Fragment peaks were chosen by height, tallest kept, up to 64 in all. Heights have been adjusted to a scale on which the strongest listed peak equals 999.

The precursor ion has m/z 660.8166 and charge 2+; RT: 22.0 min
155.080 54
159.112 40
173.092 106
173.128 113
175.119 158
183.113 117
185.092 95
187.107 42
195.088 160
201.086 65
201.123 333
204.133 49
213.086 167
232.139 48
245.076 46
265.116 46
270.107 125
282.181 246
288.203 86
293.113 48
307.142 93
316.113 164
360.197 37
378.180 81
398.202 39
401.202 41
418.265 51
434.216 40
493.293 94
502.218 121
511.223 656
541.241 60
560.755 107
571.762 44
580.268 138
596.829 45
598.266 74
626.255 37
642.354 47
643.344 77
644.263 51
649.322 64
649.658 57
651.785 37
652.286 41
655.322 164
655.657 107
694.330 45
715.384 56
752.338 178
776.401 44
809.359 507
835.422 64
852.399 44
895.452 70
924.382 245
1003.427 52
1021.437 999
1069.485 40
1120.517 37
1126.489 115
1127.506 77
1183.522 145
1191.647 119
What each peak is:
y2 307.142
y3 378.180
y4 541.241
y5 598.266
y7 752.338
y8 809.359
y9 924.382
y10 1021.437
y10^2 511.223
y11 1120.517
y11^2 560.755
b2 201.123
y10-18 1003.427
y10-18^2 502.218
b2-18 183.113
b3-18 282.181
a2 173.128
internal GP 155.080
internal SV-28 159.112
internal PD-28 185.092
internal SV 187.107
internal PD 213.086
internal PDG 270.107
Top hit: LSVPDGPGGYAC(+57.02)K
Match probability: 0.99
PTMs: carbamidomethylation on C12; Precursor mass error: +0.5 ppm; Intensity explained: 60%; Cleavages seen: 9 of 12; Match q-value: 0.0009; Measured neutral mass: 1319.619 Da; Cleavage: one end was not made by the enzyme

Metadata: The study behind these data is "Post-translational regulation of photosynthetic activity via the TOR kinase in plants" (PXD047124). Sample origin: Nicotiana benthamiana. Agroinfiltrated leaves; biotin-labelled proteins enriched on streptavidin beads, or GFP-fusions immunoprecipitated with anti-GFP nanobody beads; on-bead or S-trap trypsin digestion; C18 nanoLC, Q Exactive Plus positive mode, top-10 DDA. The sample: material: leaf. Peptides were generated by digestion with trypsin. Fragmentation was carried out by HCD.